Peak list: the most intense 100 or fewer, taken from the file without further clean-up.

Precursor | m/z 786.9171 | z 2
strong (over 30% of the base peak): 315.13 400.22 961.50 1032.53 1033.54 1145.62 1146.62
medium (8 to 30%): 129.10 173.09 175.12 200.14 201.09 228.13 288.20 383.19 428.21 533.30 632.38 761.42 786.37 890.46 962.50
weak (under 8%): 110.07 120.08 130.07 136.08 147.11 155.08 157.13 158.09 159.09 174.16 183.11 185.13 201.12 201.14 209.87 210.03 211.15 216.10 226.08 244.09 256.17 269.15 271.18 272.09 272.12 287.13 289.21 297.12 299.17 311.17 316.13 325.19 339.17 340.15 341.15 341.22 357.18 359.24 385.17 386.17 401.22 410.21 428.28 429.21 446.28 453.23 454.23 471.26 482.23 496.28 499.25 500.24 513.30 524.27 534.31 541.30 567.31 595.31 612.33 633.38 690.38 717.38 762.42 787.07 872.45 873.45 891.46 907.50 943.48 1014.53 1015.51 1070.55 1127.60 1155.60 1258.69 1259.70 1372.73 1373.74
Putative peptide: AENIIAAEEVSSALR (99%)
Theoretical neutral mass: 1571.8155 Da; Cleavages seen: 13 of 14; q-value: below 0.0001; Organism: Toxoplasma gondii
Fragment matches:
  1032.53 y(10)
  315.13 b(3)
  1145.62 y(11)
  961.50 y(9)
  1033.54 y(10) M+1
  1146.62 y(11) M+1
  400.22 a(4)
  428.21 b(4)
  201.09 b(2)
  200.14 int. NI-CO
  890.46 y(8)
  175.12 y(1)
  962.50 y(9) M+1
  761.42 y(7)
  632.38 y(6)
  228.13 int. NI
  533.30 y(5)
  173.09 a(2)
  288.20 y(2)
  891.46 y(8) M+1
  316.13 b(3) M+1
  244.09 int. EN
  446.28 y(4)
  1258.69 y(12)
  341.22 int. NII
  541.30 b(5)
  762.42 y(7) M+1
  401.22 a(4) M+1
  287.13 a(3)
  1014.53 y(10)-H2O
  185.13 int. IA
  524.27 b(5)-NH3
  359.24 y(3)
  357.18 int. ENI
  633.38 y(6) M+1
  157.13 int. IA-CO
  513.30 a(5)
  339.17 int. ENI-H2O
  595.31 b(6)-NH3
  226.08 int. EN-H2O
  534.31 y(5) M+1
  1372.73 y(13)
  289.21 y(2) M+1
  612.33 b(6)
  1015.51 y(10)-NH3
  271.18 y(2)-NH3
  158.09 y(1)-NH3
  1259.70 y(12) M+1
  272.12 int. AAE
  872.45 y(8)-H2O
  943.48 y(9)-H2O
  297.12 b(3)-H2O
  410.21 b(4)-H2O
  873.45 y(8)-H2O M+1
  216.10 int. EN-CO
  256.17 int. IAA
  201.14 int. NI-CO M+1
  1373.74 y(13) M+1

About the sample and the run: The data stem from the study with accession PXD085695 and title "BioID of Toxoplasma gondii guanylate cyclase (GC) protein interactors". The sample derives from Toxoplasma gondii RH. Experimental condition: strain: RH; material: tachyzoites (purified from human foreskin fibroblasts); treatment: biotin 160 µM; time: 18 h; medium: D10 medium on human foreskin fibroblasts; extract: streptavidin pull-down of biotinylated proteins, on-bead trypsin digest. Proteins were cut into peptides with trypsin. The peptides were measured on Q Exactive.